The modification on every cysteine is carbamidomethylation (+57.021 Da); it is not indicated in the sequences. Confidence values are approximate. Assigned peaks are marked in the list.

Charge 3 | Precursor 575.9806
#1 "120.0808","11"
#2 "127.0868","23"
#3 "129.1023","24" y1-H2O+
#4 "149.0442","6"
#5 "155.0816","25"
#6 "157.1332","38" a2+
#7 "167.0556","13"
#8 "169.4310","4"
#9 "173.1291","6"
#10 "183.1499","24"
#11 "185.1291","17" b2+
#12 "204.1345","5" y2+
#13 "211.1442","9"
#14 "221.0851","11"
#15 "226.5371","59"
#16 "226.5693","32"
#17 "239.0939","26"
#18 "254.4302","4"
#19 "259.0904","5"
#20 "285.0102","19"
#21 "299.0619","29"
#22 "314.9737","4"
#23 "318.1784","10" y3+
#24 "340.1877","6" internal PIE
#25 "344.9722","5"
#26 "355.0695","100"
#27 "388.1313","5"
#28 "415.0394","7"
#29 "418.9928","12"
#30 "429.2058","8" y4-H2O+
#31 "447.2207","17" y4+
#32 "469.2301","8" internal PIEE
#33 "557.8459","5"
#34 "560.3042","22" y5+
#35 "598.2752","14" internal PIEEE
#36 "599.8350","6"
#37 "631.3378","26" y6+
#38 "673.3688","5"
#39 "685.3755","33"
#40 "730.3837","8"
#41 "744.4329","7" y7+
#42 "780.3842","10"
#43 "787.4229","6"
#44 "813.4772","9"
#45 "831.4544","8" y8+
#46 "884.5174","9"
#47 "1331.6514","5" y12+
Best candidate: ALPIEEELSLAIENGK (almost certain)
Chemical formula: C76H128N18O27; Calculated monoisotopic mass: 1724.9196 Da; Precursor mass error: +0.2 ppm; Share of listed intensity explained: 29%; Protein match: Elongation factor 2 (FOMPIDRAFT_1023239, S8E972); Residues the ladder does not order: A1-L2, P3-I4, E5-L8, G15-K16

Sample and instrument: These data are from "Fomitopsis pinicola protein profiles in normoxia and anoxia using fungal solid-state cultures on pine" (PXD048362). Sample: Fomitopsis pinicola. Enzymatic digestion was performed using trypsin. MS used: Orbitrap Exploris 480.